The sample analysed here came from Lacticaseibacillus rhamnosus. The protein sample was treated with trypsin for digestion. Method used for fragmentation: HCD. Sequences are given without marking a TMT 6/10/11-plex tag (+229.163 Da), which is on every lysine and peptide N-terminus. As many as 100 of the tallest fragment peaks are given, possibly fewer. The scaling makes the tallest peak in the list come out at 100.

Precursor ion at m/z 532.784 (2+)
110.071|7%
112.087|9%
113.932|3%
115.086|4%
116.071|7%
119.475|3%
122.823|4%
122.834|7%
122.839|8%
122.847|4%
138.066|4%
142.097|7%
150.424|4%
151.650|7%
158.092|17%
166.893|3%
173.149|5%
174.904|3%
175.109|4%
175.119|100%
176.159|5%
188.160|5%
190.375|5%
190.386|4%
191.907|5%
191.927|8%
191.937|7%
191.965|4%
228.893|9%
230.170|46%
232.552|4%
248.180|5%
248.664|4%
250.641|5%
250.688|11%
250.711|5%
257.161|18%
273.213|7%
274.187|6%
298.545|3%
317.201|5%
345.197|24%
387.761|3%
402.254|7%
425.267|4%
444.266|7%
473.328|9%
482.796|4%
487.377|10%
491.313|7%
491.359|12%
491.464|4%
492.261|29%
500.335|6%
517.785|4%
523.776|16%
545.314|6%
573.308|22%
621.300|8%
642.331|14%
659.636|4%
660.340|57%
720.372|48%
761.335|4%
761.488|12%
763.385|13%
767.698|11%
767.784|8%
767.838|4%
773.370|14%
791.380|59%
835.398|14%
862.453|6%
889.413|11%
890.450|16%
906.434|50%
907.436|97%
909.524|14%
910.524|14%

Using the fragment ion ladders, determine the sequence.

Converting the precursor at m/z 532.784 (2+) to neutral mass gives 1063.553 Da.

y ions: C-terminus first, starting mass water plus a proton (19.018):
y1 175.119: +156.101 = R
y2 274.187: +99.068 = V
y4 492.261: +218.074 = possibly A + M(+15.99), or M + S
y5 621.300: +129.039 = E
y6 720.372: +99.072 = V
Subtract the last y ion from the whole peptide (MH+): 344.19 = D with the terminal +229.16

b ions, from the N-terminus, starting at a proton (1.007):
b1 345.197: +344.190 = D with the terminal +229.16
b2 444.266: +99.069 = V
b3 573.308: +129.042 = E
b4 660.340: +87.032 = S
b5 791.380: +131.040 = M
b6 890.450: +99.070 = V
Going from the last b ion to the whole peptide (MH+ minus water): 156.10 = R

The assignment is DVESMVR, and calculation gives its mass as 1063.553 Da.

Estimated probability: 99%
Fragment assignments: 175.119 is y1, 274.187 is y2, 492.261 is y4, 621.300 is y5, 720.372 is y6, 345.197 is b1, 444.266 is b2, 573.308 is b3, 660.340 is b4, 791.380 is b5, 890.450 is b6, 158.092 is y1-NH3, 257.161 is y2-NH3, 642.331 is b4-H2O, 773.370 is b5-H2O, 317.201 is a1, 545.314 is a3, 763.385 is a5, 862.453 is a6, 523.776 is precursor-H2O++, 112.087 is immonium R-NH3, 230.170 is intact tag